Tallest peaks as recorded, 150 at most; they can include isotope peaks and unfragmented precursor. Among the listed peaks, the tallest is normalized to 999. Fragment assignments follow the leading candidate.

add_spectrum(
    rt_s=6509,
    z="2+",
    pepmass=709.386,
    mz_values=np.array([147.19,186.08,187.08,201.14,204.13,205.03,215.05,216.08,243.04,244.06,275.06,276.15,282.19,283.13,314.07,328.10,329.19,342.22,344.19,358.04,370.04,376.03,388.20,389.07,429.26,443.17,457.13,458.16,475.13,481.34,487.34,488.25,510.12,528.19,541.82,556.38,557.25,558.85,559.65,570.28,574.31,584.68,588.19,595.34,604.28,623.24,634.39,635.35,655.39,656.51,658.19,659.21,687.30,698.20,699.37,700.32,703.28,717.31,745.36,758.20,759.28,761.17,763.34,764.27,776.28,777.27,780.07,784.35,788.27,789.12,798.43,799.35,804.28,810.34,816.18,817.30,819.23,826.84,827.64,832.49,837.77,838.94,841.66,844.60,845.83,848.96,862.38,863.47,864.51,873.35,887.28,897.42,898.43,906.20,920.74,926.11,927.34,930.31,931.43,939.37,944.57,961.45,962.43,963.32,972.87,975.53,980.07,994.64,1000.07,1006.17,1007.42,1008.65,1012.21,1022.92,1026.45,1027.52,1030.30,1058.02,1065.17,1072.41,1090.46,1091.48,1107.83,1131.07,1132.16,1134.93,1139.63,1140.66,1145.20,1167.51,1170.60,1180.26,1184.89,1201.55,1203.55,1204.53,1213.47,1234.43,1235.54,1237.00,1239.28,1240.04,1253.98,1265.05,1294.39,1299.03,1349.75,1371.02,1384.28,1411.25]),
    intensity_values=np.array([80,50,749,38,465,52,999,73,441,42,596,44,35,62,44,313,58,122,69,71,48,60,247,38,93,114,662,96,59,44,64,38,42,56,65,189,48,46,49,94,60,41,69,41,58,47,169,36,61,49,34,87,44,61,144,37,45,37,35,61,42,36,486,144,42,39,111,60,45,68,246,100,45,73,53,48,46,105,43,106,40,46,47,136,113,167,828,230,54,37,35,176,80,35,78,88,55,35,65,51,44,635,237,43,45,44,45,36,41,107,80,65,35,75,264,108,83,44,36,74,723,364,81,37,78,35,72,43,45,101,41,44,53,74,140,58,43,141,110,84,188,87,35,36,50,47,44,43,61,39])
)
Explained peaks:
147.19 y1 +K
204.13 y2 +G
275.06 y3 +A
388.20 y4 +L
487.34 y5 +V
634.39 y6 +M[Oxidation]
763.34 y7 +E
862.38 y8 +V
961.45 y9 +V
1090.46 y10 +E
1203.55 y11 +I
215.05 b2 +DV
328.10 b3 +I
457.13 b4 +E
556.38 b5 +V
655.39 b6 +V
784.35 b7 +E
931.43 b8 +M[Oxidation]
1030.30 b9 +V
186.08 y2-H2O
745.36 y7-H2O
187.08 a2
429.26 a4
528.19 a5
389.07 y4 13C
458.16 b4 13C
557.25 b5 13C
635.35 y6 13C
764.27 y7 13C
863.47 y8 13C
962.43 y9 13C
1091.48 y10 13C
1204.53 y11 13C
Best match: DVIEVVEM[Oxidation]VLAGK
ID confidence: high
Close rivals: nothing close
Elemental formula: C62H108N14O21S
Calculated mass: 1416.7534 Da
Matched intensity: 53%
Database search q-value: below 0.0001
From protein: Acetylglutamate kinase (argB, D6GTX9)
Location: 91-103
Neutral mass: 1416.757 Da
Order not shown by the fragments: D1-V2

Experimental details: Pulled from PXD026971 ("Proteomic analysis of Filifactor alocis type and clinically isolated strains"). Sampled organism(s): Filifactor alocis. The study compares the whole proteomes of a Filifactor alocis reference strain and nine clinical oral isolates by label-free quantification, in triplicate cultures per strain. Strains carrying the RTX toxin gene ftxA are compared with strains lacking it. Recorded for this sample: material: cells; medium: fastidious anaerobe agar; time: 3 days; extract: tryptic digest (PreOmics iST). Proteins were digested with trypsin. Fragmentation was carried out by HCD, with Orbitrap Fusion as the instrument. Fragment tolerance: 0.5 m/z.